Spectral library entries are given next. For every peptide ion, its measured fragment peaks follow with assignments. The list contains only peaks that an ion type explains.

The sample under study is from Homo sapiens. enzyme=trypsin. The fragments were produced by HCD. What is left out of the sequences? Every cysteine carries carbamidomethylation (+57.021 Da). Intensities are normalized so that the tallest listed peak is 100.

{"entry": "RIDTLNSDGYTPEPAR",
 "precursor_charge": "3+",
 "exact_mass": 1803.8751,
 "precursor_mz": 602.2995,
 "data": [[102.055, 13, "imm E"], [136.076, 81, "imm Y"], [175.119, 30, "y(1)"], [199.107, 14, "internal TP"], [227.102, 12, "internal PE"], [285.156, 19, "y(5)²⁺"], [326.181, 17, "y(3)-NH3"], [343.208, 56, "y(3)"], [385.219, 17, "b(3)"], [472.250, 10, "y(4)"], [486.266, 22, "b(4)"], [569.303, 100, "y(5)"], [599.351, 24, "b(5)"], [670.351, 24, "y(6)"], [713.392, 21, "b(6)"], [890.433, 9, "y(8)"], [891.434, 9, "y(8) iso1"], [915.450, 20, "b(8)"], [955.444, 7, "b(9)-NH3"], [972.472, 35, "b(9)"]]}
Reliability: 0.99